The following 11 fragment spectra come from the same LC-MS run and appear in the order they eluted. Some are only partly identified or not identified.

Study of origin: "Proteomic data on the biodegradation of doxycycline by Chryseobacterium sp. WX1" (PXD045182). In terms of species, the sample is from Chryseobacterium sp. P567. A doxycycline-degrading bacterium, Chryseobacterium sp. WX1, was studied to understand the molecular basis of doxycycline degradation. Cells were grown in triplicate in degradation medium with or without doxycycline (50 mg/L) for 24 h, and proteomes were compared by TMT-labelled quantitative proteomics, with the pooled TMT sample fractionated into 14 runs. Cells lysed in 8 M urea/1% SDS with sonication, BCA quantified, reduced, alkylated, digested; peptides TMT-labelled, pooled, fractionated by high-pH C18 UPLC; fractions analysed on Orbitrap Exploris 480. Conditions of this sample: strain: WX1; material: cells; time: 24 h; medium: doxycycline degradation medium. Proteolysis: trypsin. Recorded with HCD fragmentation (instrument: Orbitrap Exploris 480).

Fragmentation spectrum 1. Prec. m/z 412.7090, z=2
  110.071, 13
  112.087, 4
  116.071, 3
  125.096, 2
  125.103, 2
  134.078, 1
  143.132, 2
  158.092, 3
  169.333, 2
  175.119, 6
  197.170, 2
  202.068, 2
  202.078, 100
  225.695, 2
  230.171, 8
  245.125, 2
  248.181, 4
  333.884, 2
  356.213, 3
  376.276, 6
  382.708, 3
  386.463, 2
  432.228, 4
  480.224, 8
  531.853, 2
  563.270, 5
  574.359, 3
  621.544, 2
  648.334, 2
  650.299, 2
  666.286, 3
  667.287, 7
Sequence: unknown
Observed mass: 823.403 Da

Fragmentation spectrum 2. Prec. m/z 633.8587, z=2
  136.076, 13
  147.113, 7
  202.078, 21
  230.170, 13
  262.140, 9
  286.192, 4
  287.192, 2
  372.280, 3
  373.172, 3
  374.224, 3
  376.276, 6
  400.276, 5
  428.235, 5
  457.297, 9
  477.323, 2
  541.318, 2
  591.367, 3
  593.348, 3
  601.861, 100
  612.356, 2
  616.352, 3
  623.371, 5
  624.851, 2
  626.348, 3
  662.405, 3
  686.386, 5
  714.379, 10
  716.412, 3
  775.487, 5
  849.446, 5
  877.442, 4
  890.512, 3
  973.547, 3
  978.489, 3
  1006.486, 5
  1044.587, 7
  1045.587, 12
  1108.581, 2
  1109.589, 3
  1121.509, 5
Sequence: [TMT6plex]-M[Oxidation]DLANTK[TMT6plex], fairly high
Mods: a TMT 6/10/11-plex tag on the N-terminus, oxidation on M1 and a TMT 6/10/11-plex tag on K7 | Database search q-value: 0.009 | Observed mass: 1265.703 Da
Annotation:
230.170 tag ion
376.276 y1
428.235 b2-64
477.323 y2
541.318 b3-64
591.367 y3
601.861 prec-64^2
612.356 b4-64
624.851 prec-18^2
662.405 y4
775.487 y5
890.512 y6

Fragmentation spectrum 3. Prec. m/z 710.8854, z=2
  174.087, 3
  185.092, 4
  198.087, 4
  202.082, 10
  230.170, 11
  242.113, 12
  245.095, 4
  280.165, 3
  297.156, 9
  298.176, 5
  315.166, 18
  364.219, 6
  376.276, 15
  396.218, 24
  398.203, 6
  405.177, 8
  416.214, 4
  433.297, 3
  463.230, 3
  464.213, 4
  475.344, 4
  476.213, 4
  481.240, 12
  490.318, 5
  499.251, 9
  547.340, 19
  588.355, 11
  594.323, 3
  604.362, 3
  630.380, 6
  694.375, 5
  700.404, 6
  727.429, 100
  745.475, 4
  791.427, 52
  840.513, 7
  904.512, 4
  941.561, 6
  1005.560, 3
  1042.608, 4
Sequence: unknown
Observed mass: 1419.756 Da

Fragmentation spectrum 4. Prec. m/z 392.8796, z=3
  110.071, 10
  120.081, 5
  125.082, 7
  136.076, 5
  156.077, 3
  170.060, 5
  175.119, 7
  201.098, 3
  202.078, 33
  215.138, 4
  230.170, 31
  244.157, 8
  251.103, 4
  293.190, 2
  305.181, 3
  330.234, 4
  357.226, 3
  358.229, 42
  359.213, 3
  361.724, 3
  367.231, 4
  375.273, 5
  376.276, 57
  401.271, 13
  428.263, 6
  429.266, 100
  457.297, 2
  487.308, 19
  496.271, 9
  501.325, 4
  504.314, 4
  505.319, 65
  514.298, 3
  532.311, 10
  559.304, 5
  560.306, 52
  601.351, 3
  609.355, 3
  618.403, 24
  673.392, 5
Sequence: unidentified
Observed mass: 1175.617 Da

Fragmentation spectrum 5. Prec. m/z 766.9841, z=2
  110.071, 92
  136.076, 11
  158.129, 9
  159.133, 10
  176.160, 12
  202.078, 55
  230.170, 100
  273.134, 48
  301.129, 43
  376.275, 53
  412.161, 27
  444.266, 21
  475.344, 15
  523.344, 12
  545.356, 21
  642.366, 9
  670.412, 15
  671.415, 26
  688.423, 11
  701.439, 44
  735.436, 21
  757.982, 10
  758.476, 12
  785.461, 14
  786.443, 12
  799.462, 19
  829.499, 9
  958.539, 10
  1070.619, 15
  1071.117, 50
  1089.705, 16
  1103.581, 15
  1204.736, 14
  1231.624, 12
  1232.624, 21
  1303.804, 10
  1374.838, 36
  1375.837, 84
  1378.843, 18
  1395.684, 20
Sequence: [TMT6plex]-VDLENK[TMT6plex]K[TMT6plex], very low
Observed mass: 1531.954 Da
Annotation:
230.170 tag ion
376.275 y1
444.266 b2
545.356 y5^2
757.982 prec-18^2
758.476 prec-17^2
1089.705 y5
1204.736 y6

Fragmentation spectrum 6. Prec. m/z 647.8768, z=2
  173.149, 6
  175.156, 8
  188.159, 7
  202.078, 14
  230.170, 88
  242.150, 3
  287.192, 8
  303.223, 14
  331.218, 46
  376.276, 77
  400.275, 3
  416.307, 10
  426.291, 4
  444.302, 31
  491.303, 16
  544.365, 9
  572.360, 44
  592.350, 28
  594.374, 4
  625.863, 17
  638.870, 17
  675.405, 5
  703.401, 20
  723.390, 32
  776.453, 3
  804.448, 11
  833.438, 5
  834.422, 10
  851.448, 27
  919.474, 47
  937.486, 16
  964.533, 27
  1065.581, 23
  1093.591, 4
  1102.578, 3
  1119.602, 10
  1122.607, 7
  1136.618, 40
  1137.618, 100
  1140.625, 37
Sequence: [TMT6plex]-TLQMTDK[TMT6plex], fairly high
Mods: a TMT 6/10/11-plex tag on the N-terminus and a TMT 6/10/11-plex tag on K7 | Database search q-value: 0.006 | Observed mass: 1293.739 Da
Annotation:
230.170 tag ion
242.150 LQ internal
303.223 a1
331.218 b1
376.276 y1
416.307 a2
426.291 b2-18
444.302 b2
491.303 y2
544.365 a3
572.360 b3
592.350 y3
638.870 prec-18^2
675.405 a4
703.401 b4
723.390 y4
776.453 a5
804.448 b5
833.438 y5-18
834.422 y5-17
851.448 y5
919.474 b6
964.533 y6

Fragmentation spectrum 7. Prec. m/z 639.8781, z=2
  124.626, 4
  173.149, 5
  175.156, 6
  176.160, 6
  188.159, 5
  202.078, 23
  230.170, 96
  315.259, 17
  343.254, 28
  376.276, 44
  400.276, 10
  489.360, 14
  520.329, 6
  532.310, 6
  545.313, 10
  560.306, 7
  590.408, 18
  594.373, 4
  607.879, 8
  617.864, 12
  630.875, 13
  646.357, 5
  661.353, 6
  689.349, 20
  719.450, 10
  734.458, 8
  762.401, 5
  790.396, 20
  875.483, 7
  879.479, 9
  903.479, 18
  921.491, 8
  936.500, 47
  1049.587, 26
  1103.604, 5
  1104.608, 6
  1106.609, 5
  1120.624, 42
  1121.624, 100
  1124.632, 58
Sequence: [TMT6plex]-LGC[Carbamidomethyl]ETIK[TMT6plex], fairly high
Mods: a TMT 6/10/11-plex tag on the N-terminus, carbamidomethylation on C3 and a TMT 6/10/11-plex tag on K7 | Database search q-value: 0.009 | Observed mass: 1277.742 Da
Annotation:
230.170 tag ion
315.259 a1
343.254 b1
376.276 y1
400.276 b2
489.360 y2
532.310 a3
560.306 b3
590.408 y3
630.875 prec-18^2
661.353 a4
689.349 b4
719.450 y4
762.401 a5
790.396 b5
875.483 a6
879.479 y5
903.479 b6
936.500 y6

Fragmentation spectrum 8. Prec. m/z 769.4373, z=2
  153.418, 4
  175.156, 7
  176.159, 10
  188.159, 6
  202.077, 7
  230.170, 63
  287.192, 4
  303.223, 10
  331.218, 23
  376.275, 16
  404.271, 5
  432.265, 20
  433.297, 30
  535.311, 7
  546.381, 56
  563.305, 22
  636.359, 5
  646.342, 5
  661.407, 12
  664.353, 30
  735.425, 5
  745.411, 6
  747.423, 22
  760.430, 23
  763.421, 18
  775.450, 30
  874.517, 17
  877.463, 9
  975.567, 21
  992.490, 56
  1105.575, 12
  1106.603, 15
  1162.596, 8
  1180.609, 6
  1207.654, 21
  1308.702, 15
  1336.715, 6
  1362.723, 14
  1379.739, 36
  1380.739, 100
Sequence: [TMT6plex]-TTMTVNDLGK[TMT6plex], high
Mods: a TMT 6/10/11-plex tag on the N-terminus and a TMT 6/10/11-plex tag on K10 | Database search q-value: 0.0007 | Observed mass: 1536.860 Da
Annotation:
230.170 tag ion
303.223 a1
331.218 b1
376.275 y1
404.271 a2
432.265 b2
433.297 y2
535.311 a3
546.381 y3
563.305 b3
636.359 a4
646.342 b4-18
661.407 y4
664.353 b4
735.425 a5
745.411 b5-18
760.430 prec-18^2
763.421 b5
775.450 y5
874.517 y6
877.463 b6
975.567 y7
992.490 b7
1105.575 b8
1106.603 y8
1162.596 b9
1207.654 y9

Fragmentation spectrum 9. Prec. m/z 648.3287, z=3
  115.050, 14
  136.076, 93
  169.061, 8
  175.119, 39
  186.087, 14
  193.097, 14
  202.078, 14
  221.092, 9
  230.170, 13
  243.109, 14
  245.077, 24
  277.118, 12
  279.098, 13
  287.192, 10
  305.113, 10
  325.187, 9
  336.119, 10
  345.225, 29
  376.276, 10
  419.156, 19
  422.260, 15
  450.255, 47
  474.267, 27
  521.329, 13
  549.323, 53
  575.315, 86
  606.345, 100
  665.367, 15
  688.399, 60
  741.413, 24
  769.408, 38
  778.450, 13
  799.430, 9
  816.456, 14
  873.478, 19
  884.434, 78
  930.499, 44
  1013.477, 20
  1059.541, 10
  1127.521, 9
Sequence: none found
Observed mass: 1941.964 Da

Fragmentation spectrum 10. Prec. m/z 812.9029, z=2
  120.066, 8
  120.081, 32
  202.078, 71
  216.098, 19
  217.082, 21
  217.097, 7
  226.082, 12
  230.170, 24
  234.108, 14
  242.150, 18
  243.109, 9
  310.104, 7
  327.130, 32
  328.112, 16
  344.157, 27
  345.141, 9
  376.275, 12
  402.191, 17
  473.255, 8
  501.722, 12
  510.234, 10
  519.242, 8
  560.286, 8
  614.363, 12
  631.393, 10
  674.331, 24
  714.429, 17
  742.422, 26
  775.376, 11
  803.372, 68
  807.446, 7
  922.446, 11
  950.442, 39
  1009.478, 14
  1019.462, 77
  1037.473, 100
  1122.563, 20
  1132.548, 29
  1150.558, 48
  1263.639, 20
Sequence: unassigned
Observed mass: 1623.791 Da

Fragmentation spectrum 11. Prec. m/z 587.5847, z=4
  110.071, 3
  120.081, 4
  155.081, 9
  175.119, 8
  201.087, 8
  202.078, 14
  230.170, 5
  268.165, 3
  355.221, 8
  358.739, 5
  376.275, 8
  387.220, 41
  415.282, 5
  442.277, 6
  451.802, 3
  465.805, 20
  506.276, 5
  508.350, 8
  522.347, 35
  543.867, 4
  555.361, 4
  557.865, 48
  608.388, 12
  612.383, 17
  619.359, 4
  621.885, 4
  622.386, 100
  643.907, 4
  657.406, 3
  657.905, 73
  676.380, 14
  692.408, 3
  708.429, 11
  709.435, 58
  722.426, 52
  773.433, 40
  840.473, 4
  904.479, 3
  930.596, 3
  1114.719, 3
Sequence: [TMT6plex]-K[TMT6plex]EITLAEAEMPGLMSIR, medium; [TMT6plex]-K[TMT6plex]EITLAEAEMPGLM[Oxidation]AIR, very low
The evidence is split between these peptides.
Observed mass: 2346.310 Da
Annotation, taking the likeliest candidate:
155.081 PG internal
175.119 y1
201.087 AE internal
230.170 tag ion
268.165 PGL internal
358.739 b2^2
387.220 y7^2
415.282 b3^2
465.805 b4^2
506.276 y4
522.347 b5^2
557.865 b6^2
619.359 y5
622.386 b7^2
657.905 b8^2
676.380 y6
722.426 b9^2
773.433 y7
904.479 y8
930.596 b4
1114.719 b6